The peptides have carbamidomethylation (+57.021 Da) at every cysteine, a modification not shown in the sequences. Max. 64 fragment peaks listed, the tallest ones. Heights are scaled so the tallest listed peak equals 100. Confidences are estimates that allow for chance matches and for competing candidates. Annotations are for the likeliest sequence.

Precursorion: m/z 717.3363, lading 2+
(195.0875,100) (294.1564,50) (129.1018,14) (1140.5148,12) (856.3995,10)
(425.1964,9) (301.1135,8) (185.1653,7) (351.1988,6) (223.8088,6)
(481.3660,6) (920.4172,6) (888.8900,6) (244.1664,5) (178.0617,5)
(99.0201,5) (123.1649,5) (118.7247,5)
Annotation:
m/z 351.1988: y3+
m/z 1140.5148: y10+
m/z 195.0875: b2+
m/z 294.1564: b3+
m/z 425.1964: b4+
m/z 129.1018: y1-H2O+
Likeliest peptide: GHVMMAEAQQFGK
Probability: 90%
Other candidates: none
Mods: none; Elemental formula: C61H96N18O18S2; Monoisotopic mass: 1432.6591 Da; Precursor mass error: -0.8 ppm; From protein: Putative NAD-dependent alcohol dehydrogenase (adh4, A0A060HUC6); Species: Nitrososphaera viennensis

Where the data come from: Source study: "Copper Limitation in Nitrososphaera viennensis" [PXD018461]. The sample was obtained from Nitrososphaera viennensis EN76. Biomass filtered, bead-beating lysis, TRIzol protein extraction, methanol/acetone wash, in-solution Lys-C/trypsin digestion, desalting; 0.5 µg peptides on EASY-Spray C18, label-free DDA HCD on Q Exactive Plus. Sample details: strain: EN76; material: cells; treatment: copper limitation (TETA chelator); time: 13 days; extract: TRIzol protein extract. Proteolysis: trypsin. The measurements were made on Q Exactive Plus. These are deconvoluted peaks, so an ion of higher charge, the precursor included, can appear at its 1+ m/z.